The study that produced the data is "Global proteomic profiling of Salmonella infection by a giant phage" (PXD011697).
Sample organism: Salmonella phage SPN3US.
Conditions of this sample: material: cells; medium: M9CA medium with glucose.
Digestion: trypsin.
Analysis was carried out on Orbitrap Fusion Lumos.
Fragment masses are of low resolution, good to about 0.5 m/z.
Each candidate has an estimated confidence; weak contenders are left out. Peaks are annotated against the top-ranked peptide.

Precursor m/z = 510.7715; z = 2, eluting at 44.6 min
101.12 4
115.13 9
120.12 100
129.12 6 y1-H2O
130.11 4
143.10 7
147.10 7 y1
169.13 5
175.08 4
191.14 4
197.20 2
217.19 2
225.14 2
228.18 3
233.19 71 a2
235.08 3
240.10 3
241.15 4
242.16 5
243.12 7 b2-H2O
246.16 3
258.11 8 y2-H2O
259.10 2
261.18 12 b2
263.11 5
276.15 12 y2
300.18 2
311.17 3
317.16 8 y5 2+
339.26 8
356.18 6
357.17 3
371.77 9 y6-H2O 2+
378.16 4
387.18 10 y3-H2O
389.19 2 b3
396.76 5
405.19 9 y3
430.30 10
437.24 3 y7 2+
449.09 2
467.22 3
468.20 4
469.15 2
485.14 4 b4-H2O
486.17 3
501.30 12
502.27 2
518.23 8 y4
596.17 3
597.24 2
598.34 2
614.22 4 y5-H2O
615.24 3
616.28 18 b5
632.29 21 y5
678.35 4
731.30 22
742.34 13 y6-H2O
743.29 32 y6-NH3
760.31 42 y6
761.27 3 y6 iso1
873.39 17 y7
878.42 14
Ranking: {"FLQNLEEK": "99%"}
Modified residues: none
Theoretical neutral mass: 1019.5288 Da
Precursor error: -0.3 ppm
Explained intensity: 53%
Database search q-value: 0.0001
Source protein: Uncharacterized protein (SPN3US_0029, G5DEC2)
Organism: Salmonella phage